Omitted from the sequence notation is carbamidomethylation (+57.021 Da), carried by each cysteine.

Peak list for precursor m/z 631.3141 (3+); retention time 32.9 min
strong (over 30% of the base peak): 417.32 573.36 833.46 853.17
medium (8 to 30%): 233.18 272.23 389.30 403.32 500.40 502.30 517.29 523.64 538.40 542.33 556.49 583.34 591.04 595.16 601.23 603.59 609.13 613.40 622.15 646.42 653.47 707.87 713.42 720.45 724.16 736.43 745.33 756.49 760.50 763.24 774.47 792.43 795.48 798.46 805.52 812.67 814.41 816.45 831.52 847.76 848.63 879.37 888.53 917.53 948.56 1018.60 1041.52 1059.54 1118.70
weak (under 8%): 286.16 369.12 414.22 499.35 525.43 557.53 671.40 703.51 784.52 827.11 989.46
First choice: QFLQEQGLDPYAVNNR
Est. probability: 99%
Modifications: none
Elemental formula: C83H126N24O27
Monoisotopic mass: 1890.9224 Da
Precursor error: -1.0 ppm
Matched intensity: 47%
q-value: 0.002
Residues the ladder does not order: Q1-L3, N14-R16
Peak assignments:
272.23 → y2-NH3
389.30 → b3
403.32 → y3
417.32 → y7²⁺
499.35 → b4-H2O
502.30 → y4
517.29 → b4
573.36 → y5
646.42 → b5
736.43 → y6
745.33 → b13²⁺
774.47 → b6
814.41 → b7-NH3
816.45 → y7-NH3
831.52 → b7
833.46 → y7
948.56 → y8
1041.52 → b9-H2O
1059.54 → b9
1118.70 → y10

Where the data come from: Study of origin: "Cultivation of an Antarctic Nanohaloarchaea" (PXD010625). Experimental condition: run type: fraction series; organism: Candidatus Nanohaloarchaeum antarcticus with Halorubrum lacusprofundi (enrichment co-culture); material: cells (whole cell protein extract); extract: SDS-PAGE gel slice, in-gel trypsin digest; fraction: gel slice 95-175 kDa. Proteolytic enzyme: trypsin. The experiment used Orbitrap Fusion Lumos as its mass spectrometer. Fragments were measured at unit resolution, so match them within 0.5 m/z.